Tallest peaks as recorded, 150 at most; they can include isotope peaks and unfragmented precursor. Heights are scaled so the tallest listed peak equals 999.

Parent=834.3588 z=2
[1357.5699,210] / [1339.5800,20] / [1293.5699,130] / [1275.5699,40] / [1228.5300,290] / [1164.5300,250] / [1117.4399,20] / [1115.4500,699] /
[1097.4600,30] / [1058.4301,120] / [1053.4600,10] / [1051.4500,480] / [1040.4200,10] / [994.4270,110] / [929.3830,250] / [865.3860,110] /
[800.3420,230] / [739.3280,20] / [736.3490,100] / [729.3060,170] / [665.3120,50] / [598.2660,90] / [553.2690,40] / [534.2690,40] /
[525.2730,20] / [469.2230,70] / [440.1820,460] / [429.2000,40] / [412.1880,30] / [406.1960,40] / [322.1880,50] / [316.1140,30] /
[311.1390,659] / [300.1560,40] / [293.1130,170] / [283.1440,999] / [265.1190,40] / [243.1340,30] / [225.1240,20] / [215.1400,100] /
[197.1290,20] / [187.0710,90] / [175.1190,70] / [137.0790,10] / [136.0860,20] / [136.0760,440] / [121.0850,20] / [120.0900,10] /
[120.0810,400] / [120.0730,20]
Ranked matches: {"FYELGEEAMEM[Oxidation]FR": 0.99}
Molecular formula: C74H106N16O24S2 | Mass error: +1.4 ppm | Share of listed intensity explained: 97% | Cleavages seen: 11 of 12 | Source protein: Potassium voltage-gated channel subfamily A member 2 (Kcna2, P63141) | Position in protein: 115-127 | Order taken from the database: F1-Y2
Peak assignments: y1+ 175.1190, y2+ 322.1880, y3+ 469.2230, y4+ 598.2660, y5+ 729.3060, y6+ 800.3420, y7+ 929.3830, y8+ 1058.4301, y9+ 1115.4500, y10+ 1228.5300, y11+ 1357.5699, b2+ 311.1390, b3+ 440.1820, b4+ 553.2690, b6+ 739.3280, y4-CH4SO+ 534.2690, y5-CH4SO+ 665.3120, y6-CH4SO+ 736.3490, y7-CH4SO+ 865.3860, y8-CH4SO+ 994.4270, y8-H2O+ 1040.4200, y9-CH4SO+ 1051.4500, y10-CH4SO+ 1164.5300, y11-CH4SO+ 1293.5699, a2+ 283.1440, a3+ 412.1880, a4+ 525.2730, int. GE 187.0710, int. EL-CO 215.1400, int. EL-H2O 225.1240, int. EL 243.1340, int. YE-CO 265.1190, int. YE 293.1130, int. ELG 300.1560, int. GEE 316.1140, int. YEL 406.1960, int. ELGE 429.2000, immonium F 120.0810, immonium Y 136.0760, immonium F M+1 121.0850, immonium Y M+1 137.0790

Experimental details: Sample source (organism): Mus musculus. The sample: material: brain. The enzyme used for digestion was trypsin. These spectra were measured on Q Exactive.